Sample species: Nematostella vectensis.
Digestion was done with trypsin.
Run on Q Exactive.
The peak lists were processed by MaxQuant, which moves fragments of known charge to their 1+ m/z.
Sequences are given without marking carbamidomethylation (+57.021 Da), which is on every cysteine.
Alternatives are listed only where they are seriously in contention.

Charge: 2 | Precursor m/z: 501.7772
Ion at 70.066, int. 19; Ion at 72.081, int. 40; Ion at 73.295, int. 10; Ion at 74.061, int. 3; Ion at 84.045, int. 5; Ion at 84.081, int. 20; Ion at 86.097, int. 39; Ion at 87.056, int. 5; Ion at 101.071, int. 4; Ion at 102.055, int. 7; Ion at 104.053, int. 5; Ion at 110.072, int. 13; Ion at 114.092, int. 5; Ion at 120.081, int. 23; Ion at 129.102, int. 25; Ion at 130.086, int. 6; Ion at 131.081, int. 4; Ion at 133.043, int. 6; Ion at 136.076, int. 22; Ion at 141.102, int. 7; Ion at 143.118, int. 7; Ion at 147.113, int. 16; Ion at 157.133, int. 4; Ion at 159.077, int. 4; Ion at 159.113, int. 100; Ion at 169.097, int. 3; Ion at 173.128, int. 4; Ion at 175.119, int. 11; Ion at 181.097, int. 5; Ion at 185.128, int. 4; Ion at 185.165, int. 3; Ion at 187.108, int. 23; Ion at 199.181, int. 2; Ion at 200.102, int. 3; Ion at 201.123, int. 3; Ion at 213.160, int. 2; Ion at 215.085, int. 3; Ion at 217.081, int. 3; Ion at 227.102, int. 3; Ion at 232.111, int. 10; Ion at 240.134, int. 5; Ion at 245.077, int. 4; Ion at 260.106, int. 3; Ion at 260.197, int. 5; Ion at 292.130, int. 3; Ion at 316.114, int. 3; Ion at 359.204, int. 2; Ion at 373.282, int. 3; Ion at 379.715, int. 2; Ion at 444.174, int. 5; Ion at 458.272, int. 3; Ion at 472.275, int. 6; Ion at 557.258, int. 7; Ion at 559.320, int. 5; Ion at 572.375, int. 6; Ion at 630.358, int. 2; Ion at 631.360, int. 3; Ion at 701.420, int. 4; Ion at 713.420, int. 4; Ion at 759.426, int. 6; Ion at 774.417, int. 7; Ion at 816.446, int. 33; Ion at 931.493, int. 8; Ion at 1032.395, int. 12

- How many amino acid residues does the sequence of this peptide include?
  Residue count: 9.

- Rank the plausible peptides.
  SVDEAQLIK
Certainty: 99%

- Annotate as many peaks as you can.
  72.081	V immonium
84.045	E-H2O immonium
84.081	K-NH3 immonium
86.097	L/I immonium
101.071	Q immonium
102.055	E immonium
129.102	y(1)-H2O
130.086	y(1)-NH3
147.113	y(1)
159.113	a(2)
169.097	b(2)-H2O
187.108	b(2)
200.102	int AQ
217.081	int DE-CO
245.077	int DE
260.197	y(2)
316.114	int DEA
373.282	y(3)
444.174	int DEAQ
572.375	y(5)
701.420	y(6)
816.446	y(7)

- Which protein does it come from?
  NIF system FeS cluster assembly NifU N-terminal domain-containing protein (NEMVEDRAFT_v1g227033, A7SBZ9), residues 109 to 117.

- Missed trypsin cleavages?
  There are none.